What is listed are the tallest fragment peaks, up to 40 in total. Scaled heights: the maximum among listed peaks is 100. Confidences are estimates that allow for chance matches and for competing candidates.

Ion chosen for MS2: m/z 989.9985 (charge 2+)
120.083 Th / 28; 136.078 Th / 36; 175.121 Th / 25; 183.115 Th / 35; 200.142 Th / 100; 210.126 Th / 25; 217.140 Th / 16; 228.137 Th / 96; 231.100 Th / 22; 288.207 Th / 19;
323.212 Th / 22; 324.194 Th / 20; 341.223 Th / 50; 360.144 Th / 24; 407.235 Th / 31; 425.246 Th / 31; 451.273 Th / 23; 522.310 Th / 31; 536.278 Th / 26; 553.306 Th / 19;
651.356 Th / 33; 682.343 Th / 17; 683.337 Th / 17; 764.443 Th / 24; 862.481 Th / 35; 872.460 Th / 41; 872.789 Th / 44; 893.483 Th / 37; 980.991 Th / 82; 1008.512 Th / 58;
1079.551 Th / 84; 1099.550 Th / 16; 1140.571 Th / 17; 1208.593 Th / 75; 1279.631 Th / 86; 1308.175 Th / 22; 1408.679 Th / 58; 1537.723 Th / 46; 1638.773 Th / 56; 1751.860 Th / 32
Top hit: QVLTEEAEADEIEAYLR, 99%
Modifications: none
Chemical formula: C85H135N21O33
Intensity explained: 79%
Cleavages seen: 15 of 16
Taxon: Carnobacterium divergens
Neutral mass: 1977.982 Da
Fragment matches:
m/z 200.142: a2
m/z 228.137: b2
m/z 1279.631: y11
m/z 1079.551: y9
m/z 980.991: precursor-H2O++
m/z 1208.593: y10
m/z 1408.679: y12
m/z 1008.512: y8
m/z 1638.773: y14
m/z 341.223: b3
m/z 1537.723: y13
m/z 893.483: y7
m/z 136.078: immonium Y
m/z 651.356: y5
m/z 1751.860: y15
m/z 522.310: y4
m/z 425.246: b4-NH3
m/z 210.126: b2-H2O
m/z 175.121: y1
m/z 764.443: y6
m/z 360.144: internal-TEE
m/z 451.273: y3
m/z 323.212: b3-H2O
m/z 231.100: internal-TE
m/z 324.194: b3-NH3
m/z 288.207: y2
m/z 553.306: b5-H2O
m/z 683.337: b6-NH3

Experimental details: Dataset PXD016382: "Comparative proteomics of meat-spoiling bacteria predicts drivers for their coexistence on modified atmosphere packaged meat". Recorded for this sample: material: bacterial cells; medium: meat simulation medium; time: exponential growth phase. Proteins were subjected to digestion with trypsin. Instrument: Q Exactive HF-X, HCD.